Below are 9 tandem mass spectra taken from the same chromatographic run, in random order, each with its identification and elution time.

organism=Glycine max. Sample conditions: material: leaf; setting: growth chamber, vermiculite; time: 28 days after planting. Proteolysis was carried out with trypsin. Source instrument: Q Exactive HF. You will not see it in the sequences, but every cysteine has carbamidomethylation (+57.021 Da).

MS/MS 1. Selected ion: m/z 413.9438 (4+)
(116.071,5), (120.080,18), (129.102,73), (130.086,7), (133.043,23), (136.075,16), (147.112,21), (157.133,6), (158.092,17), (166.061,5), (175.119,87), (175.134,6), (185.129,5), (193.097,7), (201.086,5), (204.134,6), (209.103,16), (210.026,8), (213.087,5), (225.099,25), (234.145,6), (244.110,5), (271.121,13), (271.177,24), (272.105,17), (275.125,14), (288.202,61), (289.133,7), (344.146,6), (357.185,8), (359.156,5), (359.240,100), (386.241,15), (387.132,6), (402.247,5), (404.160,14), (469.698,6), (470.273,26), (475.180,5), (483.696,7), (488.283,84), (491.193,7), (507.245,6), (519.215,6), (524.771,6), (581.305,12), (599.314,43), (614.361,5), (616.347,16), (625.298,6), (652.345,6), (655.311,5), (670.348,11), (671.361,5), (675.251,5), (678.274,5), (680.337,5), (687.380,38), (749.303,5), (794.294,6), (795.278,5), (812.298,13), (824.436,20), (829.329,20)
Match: CKDSNSHHAQEALR - 0.95
Ions assigned:
133.04	a1+
157.13	int. AL-CO
158.09	y1-NH3+
175.12	y1+
185.13	int. AL
201.09	int. EA
209.10	int. HA
225.10	int. SH
271.12	b2-H2O+
271.18	y2-NH3+
272.11	b2-NH3+
275.13	int. HH
288.20	y2+
289.13	b2+
359.24	y3+
387.13	b3-NH3+
404.16	b3+
470.27	y4-H2O+
475.18	b8-NH3++
483.70	b8++
488.28	y4+
491.19	b4+
519.22	b9++
524.77	y9++
599.31	y5-NH3+
616.35	y5+
625.30	y11++
670.35	y6-NH3+
675.25	b6-NH3+
687.38	y6+
812.30	b7-NH3+
824.44	y7+
829.33	b7+
Eluted at 30.7 min

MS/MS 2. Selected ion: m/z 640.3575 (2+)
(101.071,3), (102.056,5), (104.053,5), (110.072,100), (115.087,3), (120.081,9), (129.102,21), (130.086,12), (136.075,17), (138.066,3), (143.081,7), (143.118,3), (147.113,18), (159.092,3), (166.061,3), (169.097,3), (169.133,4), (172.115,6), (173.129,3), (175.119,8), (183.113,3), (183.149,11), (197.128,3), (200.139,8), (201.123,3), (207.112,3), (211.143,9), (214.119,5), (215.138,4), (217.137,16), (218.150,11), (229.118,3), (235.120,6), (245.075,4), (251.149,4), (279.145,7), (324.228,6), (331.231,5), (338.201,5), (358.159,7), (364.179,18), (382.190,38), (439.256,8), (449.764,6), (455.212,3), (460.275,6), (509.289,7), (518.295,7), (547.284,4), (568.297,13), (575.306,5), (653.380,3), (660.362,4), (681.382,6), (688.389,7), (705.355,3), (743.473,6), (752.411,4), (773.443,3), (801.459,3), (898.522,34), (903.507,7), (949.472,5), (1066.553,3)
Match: MIHPIIDELAK - 0.99
Ions assigned:
102.06	immonium E
104.05	immonium M
110.07	immonium H
129.10	y1-H2O+
130.09	y1-NH3+
147.11	y1+
183.15	int. PI-CO
200.14	y2-H2O+
201.12	y2-NH3+
211.14	int. PI
217.14	a2+
218.15	y2+
229.12	int. ID
235.12	int. HP
245.08	int. DE
251.15	int. IH
279.15	y5-H2O++
324.23	int. PII
331.23	y3+
358.16	int. IDE
364.18	b3-H2O+
382.19	b3+
439.26	int. PIID
449.76	y8++
460.28	y4+
509.29	y9-H2O++
518.30	y9++
568.30	int. PIIDE
575.31	y5+
681.38	int. PIIDEL
688.39	y6+
801.46	y7+
898.52	y8+
949.47	b8+
Eluted at 91.4 min

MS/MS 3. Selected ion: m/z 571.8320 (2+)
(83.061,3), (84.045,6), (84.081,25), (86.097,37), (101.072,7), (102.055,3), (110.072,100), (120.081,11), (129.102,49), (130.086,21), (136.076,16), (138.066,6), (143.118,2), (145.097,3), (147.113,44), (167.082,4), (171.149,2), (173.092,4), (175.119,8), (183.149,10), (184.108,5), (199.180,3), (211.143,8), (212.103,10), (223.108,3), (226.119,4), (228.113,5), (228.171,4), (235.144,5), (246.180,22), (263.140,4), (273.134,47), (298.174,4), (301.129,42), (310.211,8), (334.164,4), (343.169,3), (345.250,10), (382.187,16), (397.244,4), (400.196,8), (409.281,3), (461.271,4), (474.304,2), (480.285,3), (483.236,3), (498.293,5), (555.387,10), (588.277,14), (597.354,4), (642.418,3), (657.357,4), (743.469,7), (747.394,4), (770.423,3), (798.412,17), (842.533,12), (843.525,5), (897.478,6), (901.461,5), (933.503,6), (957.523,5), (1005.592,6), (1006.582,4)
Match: HYVTSPIVVK - 0.99
Ions assigned:
84.08	immonium K-NH3
86.10	immonium L/I
110.07	immonium H
129.10	y1-H2O+
130.09	y1-NH3+
136.08	immonium Y
147.11	y1+
183.15	int. PI-CO
211.14	int. PI
228.17	y2-H2O+
235.14	int. YV-CO
246.18	y2+
263.14	int. YV
273.13	a2+
298.17	int. SPI
301.13	b2+
310.21	int. PIV
334.16	b6-H2O++
343.17	b6++
345.25	y3+
382.19	b3-H2O+
397.24	int. SPIV
400.20	b3+
409.28	int. PIVV
483.24	b4-H2O+
555.39	y5+
588.28	b5+
642.42	y6+
743.47	y7+
770.42	a7+
798.41	b7+
842.53	y8+
897.48	b8+
1005.59	y9+
Eluted at 63.3 min

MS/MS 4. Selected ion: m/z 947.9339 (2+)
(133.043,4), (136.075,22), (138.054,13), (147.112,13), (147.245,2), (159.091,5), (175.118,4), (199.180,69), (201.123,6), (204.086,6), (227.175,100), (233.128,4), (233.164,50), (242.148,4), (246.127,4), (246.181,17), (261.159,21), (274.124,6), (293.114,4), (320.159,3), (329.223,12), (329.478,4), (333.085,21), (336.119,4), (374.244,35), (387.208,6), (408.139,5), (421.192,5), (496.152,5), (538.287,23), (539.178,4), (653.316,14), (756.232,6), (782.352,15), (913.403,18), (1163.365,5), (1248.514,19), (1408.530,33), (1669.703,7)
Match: ILFICGDYMEDYEVK - 0.99
Ions assigned:
133.04	immonium C(cam)
136.08	immonium Y
147.11	y1+
199.18	a2+
227.18	b2+
233.16	int. LF-CO
246.13	int. IC-CO
246.18	y2+
261.16	int. LF
274.12	int. IC
293.11	int. YE
333.09	int. CGD
336.12	int. GDY
374.24	b3+
408.14	int. EDY
421.19	int. FIC
496.15	int. CGDY
538.29	y4+
539.18	int. DYME
653.32	y5+
782.35	y6+
913.40	y7+
1248.51	y10+
1408.53	y11+
Eluted at 112.5 min

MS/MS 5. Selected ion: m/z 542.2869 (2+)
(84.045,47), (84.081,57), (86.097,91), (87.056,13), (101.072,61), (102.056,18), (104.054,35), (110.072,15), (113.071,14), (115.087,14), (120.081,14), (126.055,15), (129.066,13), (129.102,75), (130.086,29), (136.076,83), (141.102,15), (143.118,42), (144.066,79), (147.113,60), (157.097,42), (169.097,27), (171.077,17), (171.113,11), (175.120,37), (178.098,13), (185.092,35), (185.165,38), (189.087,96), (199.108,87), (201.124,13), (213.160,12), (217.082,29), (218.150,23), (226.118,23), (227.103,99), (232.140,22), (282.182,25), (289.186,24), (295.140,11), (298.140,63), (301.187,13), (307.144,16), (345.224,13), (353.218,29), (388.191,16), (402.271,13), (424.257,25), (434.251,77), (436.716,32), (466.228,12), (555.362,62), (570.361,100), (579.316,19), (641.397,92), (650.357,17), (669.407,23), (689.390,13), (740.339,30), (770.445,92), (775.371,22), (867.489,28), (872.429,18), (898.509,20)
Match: DTPEAPALAAK - 0.99
Ions assigned:
84.05	immonium E-H2O
84.08	immonium K-NH3
86.10	immonium L/I
102.06	immonium E
129.10	y1-H2O+
130.09	y1-NH3+
147.11	y1+
189.09	a2+
201.12	y2-NH3+
217.08	b2+
218.15	y2+
282.18	int. PAL
289.19	y3+
298.14	int. PEA
353.22	int. APAL
402.27	y4+
424.26	int. PALAA
434.25	y9++
466.23	int. PEAPA
570.36	y6+
579.32	int. PEAPAL
641.40	y7+
770.45	y8+
867.49	y9+
Probable second peptide in the scan: SPQTNPIIGR (2+, m/z 541.80): y1+ 175.12, b2+ 185.09, y2+ 232.14, y3+ 345.22, y5+ 555.36, y6+ 669.41, y8+ 898.51
Eluted at 55.6 min

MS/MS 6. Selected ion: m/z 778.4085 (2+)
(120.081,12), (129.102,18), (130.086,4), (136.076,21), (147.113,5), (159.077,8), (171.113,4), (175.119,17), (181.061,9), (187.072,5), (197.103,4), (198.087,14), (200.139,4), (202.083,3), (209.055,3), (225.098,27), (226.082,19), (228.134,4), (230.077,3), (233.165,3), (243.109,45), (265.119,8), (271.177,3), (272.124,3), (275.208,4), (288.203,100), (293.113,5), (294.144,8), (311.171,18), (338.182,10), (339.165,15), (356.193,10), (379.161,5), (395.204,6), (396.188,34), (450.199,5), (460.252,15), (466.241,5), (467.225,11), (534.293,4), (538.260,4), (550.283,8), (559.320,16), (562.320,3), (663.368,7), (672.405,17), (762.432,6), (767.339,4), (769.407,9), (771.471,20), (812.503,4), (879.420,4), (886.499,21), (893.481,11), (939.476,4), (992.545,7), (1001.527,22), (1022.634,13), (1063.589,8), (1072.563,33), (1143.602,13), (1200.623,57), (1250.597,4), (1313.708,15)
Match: QNIGAADDVIVGDIR - 0.99
Ions assigned:
159.08	int. AD-CO
171.11	int. IG
175.12	y1+
187.07	int. AD
200.14	int. NI-CO
225.10	b2-H2O+
226.08	b2-NH3+
228.13	int. NI
243.11	b2+
271.18	y2-NH3+
272.12	int. VGD
288.20	y2+
338.18	b3-H2O+
339.17	b3-NH3+
356.19	b3+
395.20	b4-H2O+
396.19	b4-NH3+
460.25	y4+
466.24	b5-H2O+
467.23	b5-NH3+
538.26	b6-NH3+
559.32	y5+
672.41	y6+
767.34	b8-H2O+
769.41	precursor-H2O++
771.47	y7+
886.50	y8+
1001.53	y9+
1072.56	y10+
1143.60	y11+
1200.62	y12+
1250.60	b13-H2O+
1313.71	y13+
Probable second peptide in the scan: YEDNFDSTSNVAVMVTATDKK (3+, m/z 779.03): y1+ 147.11, y2+ 275.21, b2+ 293.11, y5+ 562.32, y6+ 663.37, y7+ 762.43, y8+ 893.48, y9+ 992.55, y10+ 1063.59
Eluted at 92.7 min

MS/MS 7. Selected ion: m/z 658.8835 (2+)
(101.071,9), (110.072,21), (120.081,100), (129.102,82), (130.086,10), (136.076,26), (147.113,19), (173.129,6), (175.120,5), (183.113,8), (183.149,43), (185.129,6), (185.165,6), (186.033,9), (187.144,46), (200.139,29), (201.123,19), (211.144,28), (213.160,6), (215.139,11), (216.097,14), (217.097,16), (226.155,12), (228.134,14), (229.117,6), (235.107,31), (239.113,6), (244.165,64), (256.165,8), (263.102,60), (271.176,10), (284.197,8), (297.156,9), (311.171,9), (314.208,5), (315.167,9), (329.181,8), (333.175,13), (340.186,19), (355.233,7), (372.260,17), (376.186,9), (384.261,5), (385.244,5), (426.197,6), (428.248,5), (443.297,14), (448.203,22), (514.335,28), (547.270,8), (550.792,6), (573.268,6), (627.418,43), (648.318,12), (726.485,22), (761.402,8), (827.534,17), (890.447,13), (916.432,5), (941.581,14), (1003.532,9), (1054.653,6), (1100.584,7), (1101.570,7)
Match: FDLNTVIAAKPK - 0.99
Ions assigned:
120.08	immonium F
129.10	y1-H2O+
130.09	y1-NH3+
147.11	y1+
173.13	int. TV-CO
183.11	int. TV-H2O
185.13	int. IA
185.17	int. VI-CO
200.14	int. AK
201.12	int. TV
213.16	int. VI
216.10	int. NT
226.16	y2-H2O+
228.13	int. LN
229.12	int. DL
235.11	a2+
244.17	y2+
256.17	int. IAA
263.10	b2+
271.18	int. AAK
284.20	int. VIA
297.16	int. NTV-H2O
311.17	int. LNT-H2O
314.21	int. TVI
315.17	int. NTV
329.18	int. LNT
355.23	y3-NH3+
372.26	y3+
376.19	b3+
384.26	int. IAAK
385.24	int. TVIA
428.25	int. LNTV
443.30	y4+
514.34	y5+
573.27	b5-H2O+
627.42	y6+
726.49	y7+
827.53	y8+
941.58	y9+
1054.65	y10+
Eluted at 91.3 min

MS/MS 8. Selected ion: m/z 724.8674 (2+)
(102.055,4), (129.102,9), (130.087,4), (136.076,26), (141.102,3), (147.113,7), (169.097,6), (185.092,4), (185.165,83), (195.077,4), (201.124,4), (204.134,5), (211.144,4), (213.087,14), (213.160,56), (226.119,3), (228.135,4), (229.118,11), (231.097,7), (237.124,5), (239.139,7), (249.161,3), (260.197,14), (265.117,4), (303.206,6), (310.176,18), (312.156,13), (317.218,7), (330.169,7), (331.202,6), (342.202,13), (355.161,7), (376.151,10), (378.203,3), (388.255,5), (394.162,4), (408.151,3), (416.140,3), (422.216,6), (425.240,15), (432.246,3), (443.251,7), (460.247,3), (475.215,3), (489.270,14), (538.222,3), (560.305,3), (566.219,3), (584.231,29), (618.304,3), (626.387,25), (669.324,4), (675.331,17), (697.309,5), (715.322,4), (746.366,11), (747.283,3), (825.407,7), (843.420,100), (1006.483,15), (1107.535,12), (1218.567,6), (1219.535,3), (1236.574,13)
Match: IVETYPAGEGGDLK - 0.99
Ions assigned:
102.06	immonium E
129.10	y1-H2O+
130.09	y1-NH3+
136.08	immonium Y
141.10	int. PA-CO
147.11	y1+
169.10	int. PA
185.17	a2+
201.12	int. VE-CO
213.09	int. ET-H2O
213.16	b2+
226.12	int. PAG
229.12	int. VE
231.10	int. ET
237.12	int. TY-CO
260.20	y2+
265.12	int. TY
342.20	b3+
355.16	int. PAGE
376.15	int. ETY-H2O
394.16	int. ETY
422.22	y9++
425.24	b4-H2O+
432.25	y4+
443.25	b4+
489.27	y5+
618.30	y6+
675.33	y7+
746.37	y8+
825.41	y9-H2O+
843.42	y9+
1006.48	y10+
1107.54	y11+
1218.57	y12-H2O+
1236.57	y12+
Eluted at 63.9 min

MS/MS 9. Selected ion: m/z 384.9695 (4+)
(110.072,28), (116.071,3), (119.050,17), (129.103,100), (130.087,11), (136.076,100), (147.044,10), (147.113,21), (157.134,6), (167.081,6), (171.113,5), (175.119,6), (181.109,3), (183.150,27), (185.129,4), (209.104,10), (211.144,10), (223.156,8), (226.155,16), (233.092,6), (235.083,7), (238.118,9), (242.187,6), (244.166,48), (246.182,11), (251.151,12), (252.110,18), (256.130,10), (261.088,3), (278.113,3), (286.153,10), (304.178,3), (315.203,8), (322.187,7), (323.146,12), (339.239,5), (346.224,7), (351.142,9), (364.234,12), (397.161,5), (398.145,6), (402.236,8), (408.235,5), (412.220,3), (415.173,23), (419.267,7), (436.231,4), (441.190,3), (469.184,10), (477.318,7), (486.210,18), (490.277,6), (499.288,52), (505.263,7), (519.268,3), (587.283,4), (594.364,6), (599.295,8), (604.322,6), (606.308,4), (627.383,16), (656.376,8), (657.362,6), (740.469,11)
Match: YNHAITPLKPSAPK - 0.99
Ions assigned:
110.07	immonium H
129.10	y1-H2O+
130.09	y1-NH3+
136.08	immonium Y
147.11	y1+
157.13	int. AI-CO
181.11	int. HA-CO
183.15	int. PL-CO
185.13	int. AI
209.10	int. HA
211.14	int. PL
226.16	y2-H2O+
238.12	int. PSA-H2O
242.19	int. LK
244.17	y2+
252.11	int. NH
256.13	int. PSA
261.09	b2-NH3+
278.11	b2+
315.20	y3+
322.19	int. HAI
323.15	int. NHA
339.24	int. PLK
397.16	b3-H2O+
398.15	b3-NH3+
402.24	y4+
415.17	b3+
419.27	y8++
436.23	int. NHAI
469.18	b4-NH3+
486.21	b4+
499.29	y5+
594.36	int. PLKPSA
599.30	b5+
627.38	y6+
740.47	y7+
Eluted at 55.2 min